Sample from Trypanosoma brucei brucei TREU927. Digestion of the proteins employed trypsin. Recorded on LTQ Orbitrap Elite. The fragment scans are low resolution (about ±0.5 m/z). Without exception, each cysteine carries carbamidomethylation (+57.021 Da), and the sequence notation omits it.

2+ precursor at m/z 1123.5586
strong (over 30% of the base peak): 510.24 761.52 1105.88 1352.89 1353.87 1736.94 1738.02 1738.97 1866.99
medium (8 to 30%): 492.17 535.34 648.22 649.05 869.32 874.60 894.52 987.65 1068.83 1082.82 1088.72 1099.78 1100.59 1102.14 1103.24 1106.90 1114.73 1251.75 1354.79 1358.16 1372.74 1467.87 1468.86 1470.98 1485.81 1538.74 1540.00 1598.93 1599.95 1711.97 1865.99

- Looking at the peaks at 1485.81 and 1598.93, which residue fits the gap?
  The residue mass of leucine or isoleucine (L/I) is 113.08, which matches the gap of 113.12.

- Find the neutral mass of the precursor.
  It comes to 2245.103 Da, via (m/z − 1.00728) × 2.

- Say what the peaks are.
  y4+ 535.34 | y6+ 761.52 | y7+ 874.60 | y8+ 987.65 | y9+ 1088.72 | y10+ 1251.75 | y11+ 1352.89 | y12+ 1467.87 | y15+ 1736.94 | y15++ 869.32 | y16+ 1865.99 | b5+ 510.24 | b9+ 894.52 | b13+ 1372.74 | b14+ 1485.81 | b15+ 1598.93 | b16+ 1711.97 | prec-H2O++ 1114.73 | y11+ M+1 1353.87 | y15+ M+1 1738.02

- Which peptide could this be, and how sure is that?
  HSGVEPTADTYTLLLLACER, probability 99%